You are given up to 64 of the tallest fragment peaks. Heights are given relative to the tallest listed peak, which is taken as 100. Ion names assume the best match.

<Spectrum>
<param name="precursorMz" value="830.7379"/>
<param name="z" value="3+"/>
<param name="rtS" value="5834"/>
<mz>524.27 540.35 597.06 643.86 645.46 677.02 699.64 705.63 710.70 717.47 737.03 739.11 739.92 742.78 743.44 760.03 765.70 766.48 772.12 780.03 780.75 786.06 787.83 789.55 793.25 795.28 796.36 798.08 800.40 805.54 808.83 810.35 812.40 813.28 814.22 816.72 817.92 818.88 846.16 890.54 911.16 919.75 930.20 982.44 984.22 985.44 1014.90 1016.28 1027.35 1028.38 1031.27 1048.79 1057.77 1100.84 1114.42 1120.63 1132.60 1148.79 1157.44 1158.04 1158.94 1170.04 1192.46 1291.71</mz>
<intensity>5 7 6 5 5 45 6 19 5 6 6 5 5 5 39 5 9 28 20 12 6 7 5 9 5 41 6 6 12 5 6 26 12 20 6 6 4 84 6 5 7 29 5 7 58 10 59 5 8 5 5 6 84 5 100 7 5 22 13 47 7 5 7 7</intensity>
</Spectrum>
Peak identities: y5 = 524.27, y7 = 800.40, y14^2 = 795.28, b7 = 789.55, b10 = 1132.60, b13^2 = 760.03, b14^2 = 810.35, b15^2 = 846.16, b16^2 = 919.75, b17^2 = 984.22, b18^2 = 1057.77, b19^2 = 1114.42, b19^3 = 743.44, b20^2 = 1158.04, b20-H2O^2 = 1148.79
Proposed peptide: MDLTAKELTEEKETAFEFLSSA, 0.99
Chemical formula: C109H172N24O40S
Calculated mass: 2489.1883 Da
Precursor mass error: +1.4 ppm
Intensity explained: 47%
Backbone bonds with an ion: 11 of 21

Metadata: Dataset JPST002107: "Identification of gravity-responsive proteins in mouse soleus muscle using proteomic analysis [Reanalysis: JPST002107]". The material is from Mus musculus. The digest was prepared with trypsin. Spectra from LTQ Orbitrap Elite, fragmentation method CID. Fragment masses are of low resolution, good to about 0.5 m/z.